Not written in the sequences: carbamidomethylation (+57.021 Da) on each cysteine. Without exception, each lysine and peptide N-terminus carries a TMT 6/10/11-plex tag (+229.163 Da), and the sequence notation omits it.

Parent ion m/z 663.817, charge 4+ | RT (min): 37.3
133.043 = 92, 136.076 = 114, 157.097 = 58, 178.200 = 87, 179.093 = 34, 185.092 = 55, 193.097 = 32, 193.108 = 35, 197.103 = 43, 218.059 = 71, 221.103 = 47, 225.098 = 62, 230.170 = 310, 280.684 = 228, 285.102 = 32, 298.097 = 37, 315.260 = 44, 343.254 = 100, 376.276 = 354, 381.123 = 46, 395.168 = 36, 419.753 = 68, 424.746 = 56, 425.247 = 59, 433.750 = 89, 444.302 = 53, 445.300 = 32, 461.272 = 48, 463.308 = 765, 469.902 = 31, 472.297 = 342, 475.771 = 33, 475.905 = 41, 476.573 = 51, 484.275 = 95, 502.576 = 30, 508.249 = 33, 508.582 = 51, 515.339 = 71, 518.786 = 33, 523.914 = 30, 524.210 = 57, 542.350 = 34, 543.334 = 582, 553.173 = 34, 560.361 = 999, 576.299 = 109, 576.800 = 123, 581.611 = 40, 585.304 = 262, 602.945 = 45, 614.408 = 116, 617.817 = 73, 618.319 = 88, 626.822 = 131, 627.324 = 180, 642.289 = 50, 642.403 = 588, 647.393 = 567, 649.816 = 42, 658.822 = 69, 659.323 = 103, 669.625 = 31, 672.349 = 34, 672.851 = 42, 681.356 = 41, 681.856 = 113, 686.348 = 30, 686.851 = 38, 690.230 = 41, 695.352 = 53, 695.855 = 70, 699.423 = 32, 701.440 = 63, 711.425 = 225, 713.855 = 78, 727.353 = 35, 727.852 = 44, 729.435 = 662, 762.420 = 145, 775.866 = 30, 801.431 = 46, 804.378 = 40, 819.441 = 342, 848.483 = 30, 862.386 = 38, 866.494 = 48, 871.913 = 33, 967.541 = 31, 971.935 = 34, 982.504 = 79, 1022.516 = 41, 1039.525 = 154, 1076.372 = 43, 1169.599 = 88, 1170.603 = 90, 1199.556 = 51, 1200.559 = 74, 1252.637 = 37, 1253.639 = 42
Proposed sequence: LEAVSHTSDM(+15.99)HCGYGDSPSK (confident, 99%)
Modifications: oxidation on M10 | Molecular formula: C105[13C]8H176N28[15N]2O39S2 | Monoisotopic mass: 2651.2361 Da | Source protein: Adenylyl cyclase-associated protein 1 (Cap1, P40124) | Location: 18-37 | Taxon: Mus musculus | Neutral mass: 2651.239 Da | Order not fixed by the main ion series: S8-D9
Peak assignments:
376.276 y1
463.308 y2
560.361 y3
280.684 y3^2+
647.393 y4
762.420 y5
819.441 y6
982.504 y7
1039.525 y8
1199.556 y9
343.254 b1
472.297 b2
543.334 b3
642.403 b4
729.435 b5
866.494 b6
433.750 b6^2+
967.541 b7
484.275 b7^2+
1169.599 b9
585.304 b9^2+
658.822 b10^2+
727.353 b11^2+
445.300 y2-18
542.350 y3-18
801.431 y6-18
711.425 b5-18
848.483 b6-18
424.746 b6-18^2+
518.786 b8-18^2+
576.299 b9-18^2+
1252.637 b10-64
649.816 b10-18^2+
315.260 a1
444.302 a2
515.339 a3
614.408 a4
701.440 a5
157.097 internal SP-28
185.092 internal SP
197.103 internal SH-28
218.059 internal CG
225.098 internal SH
285.102 internal M(+15.99)H
298.097 internal HC
381.123 internal CGY
133.043 immonium C(cam)
136.076 immonium Y
230.170 tag ion
425.247 b6-18^2+ M+1
576.800 b9-18^2+ M+1
659.323 b10^2+ M+1
727.852 b11^2+ M+1
1170.603 b9 M+1
1200.559 y9 M+1
1253.639 b10-64 M+1

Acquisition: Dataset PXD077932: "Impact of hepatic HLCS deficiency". Origin (species): Mus musculus. Conditions of this sample: run type: fraction series; material: liver; genotype: Hlcs floxed; time: 24 h fasted; tmt mix: eGFP-injected control and iCre-injected Hlcs liver knockout; fraction: 14. Enzymatic digestion was performed using trypsin. Fragmentation was carried out by HCD, with Orbitrap Fusion Lumos as the instrument.